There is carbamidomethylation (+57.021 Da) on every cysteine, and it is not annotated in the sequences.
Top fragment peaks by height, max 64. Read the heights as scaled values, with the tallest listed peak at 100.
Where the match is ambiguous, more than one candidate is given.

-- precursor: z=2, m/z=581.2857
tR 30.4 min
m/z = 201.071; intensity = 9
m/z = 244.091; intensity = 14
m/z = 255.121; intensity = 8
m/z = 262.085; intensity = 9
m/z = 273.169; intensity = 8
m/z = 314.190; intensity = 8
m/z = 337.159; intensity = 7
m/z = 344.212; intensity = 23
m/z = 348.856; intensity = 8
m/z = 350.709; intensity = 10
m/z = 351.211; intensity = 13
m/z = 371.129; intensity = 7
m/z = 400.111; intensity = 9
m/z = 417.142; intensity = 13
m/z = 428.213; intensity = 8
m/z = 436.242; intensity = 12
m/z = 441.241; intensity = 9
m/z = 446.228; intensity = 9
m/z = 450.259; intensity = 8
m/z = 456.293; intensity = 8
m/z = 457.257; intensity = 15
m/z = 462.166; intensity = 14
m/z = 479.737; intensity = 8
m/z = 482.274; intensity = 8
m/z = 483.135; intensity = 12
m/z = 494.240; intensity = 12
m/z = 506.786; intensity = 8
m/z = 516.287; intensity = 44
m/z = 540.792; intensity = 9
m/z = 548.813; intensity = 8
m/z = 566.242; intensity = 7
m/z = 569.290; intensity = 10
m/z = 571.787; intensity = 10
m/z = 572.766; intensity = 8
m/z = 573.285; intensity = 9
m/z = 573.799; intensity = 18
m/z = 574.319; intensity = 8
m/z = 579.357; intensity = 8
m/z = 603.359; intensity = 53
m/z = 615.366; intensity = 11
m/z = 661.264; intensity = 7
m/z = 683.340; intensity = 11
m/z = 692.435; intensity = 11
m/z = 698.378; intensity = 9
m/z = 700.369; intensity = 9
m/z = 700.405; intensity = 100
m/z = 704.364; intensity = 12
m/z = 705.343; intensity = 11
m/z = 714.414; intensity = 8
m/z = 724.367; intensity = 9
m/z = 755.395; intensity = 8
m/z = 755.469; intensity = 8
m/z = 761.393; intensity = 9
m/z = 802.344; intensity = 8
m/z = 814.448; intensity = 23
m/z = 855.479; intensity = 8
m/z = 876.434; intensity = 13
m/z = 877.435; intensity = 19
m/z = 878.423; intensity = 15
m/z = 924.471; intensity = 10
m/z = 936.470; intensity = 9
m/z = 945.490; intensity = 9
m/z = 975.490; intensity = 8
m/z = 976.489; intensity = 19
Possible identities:
  TDMNPFLAPR (prob. 99%)
Modifications: none | Chemical formula: C51H80N14O15S | Calculated mass: 1160.5648 Da | Precursor error: -6.9 ppm
Peak identities: 350.71 y6^2, 456.29 y4, 462.17 b4, 572.77 parent-NH3^2, 603.36 y5, 700.41 y6, 802.34 b7-NH3, 814.45 y7, 945.49 y8

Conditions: Taxon: Rattus norvegicus. Conditions of this sample: material: primary oligodendrocyte culture cells; treatment: anti-PAK1 immunoprecipitation; time: 4 days in vitro; extract: PAK1 immunoprecipitate, in-gel trypsin digest. Protease used: trypsin. Acquisition was done on timsTOF Pro.